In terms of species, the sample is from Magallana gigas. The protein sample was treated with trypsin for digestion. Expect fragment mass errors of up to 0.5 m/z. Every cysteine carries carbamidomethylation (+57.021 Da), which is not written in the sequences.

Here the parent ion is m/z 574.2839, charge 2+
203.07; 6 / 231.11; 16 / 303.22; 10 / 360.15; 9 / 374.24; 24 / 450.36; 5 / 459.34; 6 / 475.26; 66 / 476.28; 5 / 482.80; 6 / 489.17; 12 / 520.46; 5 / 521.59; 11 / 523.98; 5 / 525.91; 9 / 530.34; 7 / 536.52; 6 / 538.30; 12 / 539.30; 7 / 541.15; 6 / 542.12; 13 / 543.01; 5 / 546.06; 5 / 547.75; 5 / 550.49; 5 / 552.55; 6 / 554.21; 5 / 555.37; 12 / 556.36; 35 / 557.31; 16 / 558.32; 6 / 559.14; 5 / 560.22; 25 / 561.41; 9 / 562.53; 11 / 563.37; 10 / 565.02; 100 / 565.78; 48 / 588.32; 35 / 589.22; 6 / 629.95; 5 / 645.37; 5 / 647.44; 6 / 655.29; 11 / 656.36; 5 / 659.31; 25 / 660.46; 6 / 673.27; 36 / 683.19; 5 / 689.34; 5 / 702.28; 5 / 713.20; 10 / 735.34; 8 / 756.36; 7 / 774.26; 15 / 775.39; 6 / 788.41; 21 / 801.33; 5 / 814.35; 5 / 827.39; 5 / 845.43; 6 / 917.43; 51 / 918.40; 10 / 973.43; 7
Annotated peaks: {"y2 +QR": 303.22, "y3 +A": 374.24, "y4 +T": 475.26, "y5 +L": 588.32, "y6 +A": 659.31, "y7 +E": 788.41, "y8 +E": 917.43, "y8^2": 459.34, "b2 +TE": 231.11, "b3 +E": 360.15, "b4 +E": 489.17, "b5 +A": 560.22, "b6 +L": 673.27, "b7 +T": 774.26, "b8 +A": 845.43, "b9 +Q": 973.43, "b5-18": 542.12, "b6-18": 655.29, "b7-18": 756.36, "b8-18": 827.39, "a2": 203.07, "precursor-18^2": 565.02, "y4 isotope": 476.28, "b5-18 isotope": 543.01, "b5 isotope": 561.41, "y5 isotope": 589.22, "b6-18 isotope": 656.36, "y6 isotope": 660.46, "b7 isotope": 775.39, "y8 isotope": 918.40}
Proposed peptide: TEEEALTAQR
P(correct): 99%
Next best: none in contention
Chemical formula: C46H78N14O20
Theoretical neutral mass: 1146.5517 Da
Precursor error: +1.4 ppm
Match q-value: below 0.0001
Species: Magallana gigas
Stretches of unproven order: T1-E2